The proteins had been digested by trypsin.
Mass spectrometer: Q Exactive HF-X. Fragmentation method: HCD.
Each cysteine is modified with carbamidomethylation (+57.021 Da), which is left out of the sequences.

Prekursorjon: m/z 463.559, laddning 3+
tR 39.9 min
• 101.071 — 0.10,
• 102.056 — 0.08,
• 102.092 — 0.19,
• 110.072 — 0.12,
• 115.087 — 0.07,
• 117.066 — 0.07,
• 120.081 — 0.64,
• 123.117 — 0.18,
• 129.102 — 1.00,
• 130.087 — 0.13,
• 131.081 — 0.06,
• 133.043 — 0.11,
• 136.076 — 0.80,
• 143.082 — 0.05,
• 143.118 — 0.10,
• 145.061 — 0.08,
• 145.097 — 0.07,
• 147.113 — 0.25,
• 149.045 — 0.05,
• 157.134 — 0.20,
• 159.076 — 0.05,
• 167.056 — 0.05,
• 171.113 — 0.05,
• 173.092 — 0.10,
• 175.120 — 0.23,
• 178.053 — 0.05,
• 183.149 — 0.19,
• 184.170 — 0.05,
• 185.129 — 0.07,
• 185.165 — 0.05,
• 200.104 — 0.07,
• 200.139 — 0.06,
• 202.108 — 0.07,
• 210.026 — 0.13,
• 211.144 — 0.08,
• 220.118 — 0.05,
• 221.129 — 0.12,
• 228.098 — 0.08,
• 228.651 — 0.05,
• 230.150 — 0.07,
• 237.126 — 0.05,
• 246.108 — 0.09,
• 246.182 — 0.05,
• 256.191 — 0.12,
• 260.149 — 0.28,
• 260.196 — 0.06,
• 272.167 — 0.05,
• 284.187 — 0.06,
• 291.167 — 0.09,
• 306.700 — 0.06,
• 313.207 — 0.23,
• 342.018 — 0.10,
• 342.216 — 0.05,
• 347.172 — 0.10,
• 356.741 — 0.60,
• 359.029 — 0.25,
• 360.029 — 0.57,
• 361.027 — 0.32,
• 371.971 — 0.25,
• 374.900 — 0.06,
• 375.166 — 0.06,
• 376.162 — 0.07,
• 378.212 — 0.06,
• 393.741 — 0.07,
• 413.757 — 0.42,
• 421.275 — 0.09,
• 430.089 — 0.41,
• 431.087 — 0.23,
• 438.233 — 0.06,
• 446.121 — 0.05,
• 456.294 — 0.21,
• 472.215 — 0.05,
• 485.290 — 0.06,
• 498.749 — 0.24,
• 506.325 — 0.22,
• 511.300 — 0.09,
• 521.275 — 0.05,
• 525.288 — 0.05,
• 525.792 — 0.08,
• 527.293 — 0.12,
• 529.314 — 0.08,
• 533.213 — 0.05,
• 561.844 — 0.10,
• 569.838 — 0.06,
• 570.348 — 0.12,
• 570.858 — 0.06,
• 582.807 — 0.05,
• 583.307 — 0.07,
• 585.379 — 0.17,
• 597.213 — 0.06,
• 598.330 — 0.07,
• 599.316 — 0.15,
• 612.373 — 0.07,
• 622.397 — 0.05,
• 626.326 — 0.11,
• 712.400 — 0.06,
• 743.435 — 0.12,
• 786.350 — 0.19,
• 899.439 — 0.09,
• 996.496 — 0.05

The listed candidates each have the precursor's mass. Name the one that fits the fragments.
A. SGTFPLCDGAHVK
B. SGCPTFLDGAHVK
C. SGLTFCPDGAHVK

The answer is A.

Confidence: 0.99
Annotated peaks:
ion	m/z
H immonium	110.072
a2+	117.066
F immonium	120.081
y1-H2O+	129.102
y1-NH3+	130.087
C(cam) immonium	133.043
b2+	145.061
y1+	147.113
b3-H2O+	228.098
b3+	246.108
y2+	246.182
b4-H2O+	375.166
b5-H2O+	472.215
y9++	498.749
y5+	511.300
y6+	626.326
y7+	786.350
y8+	899.439
y9+	996.496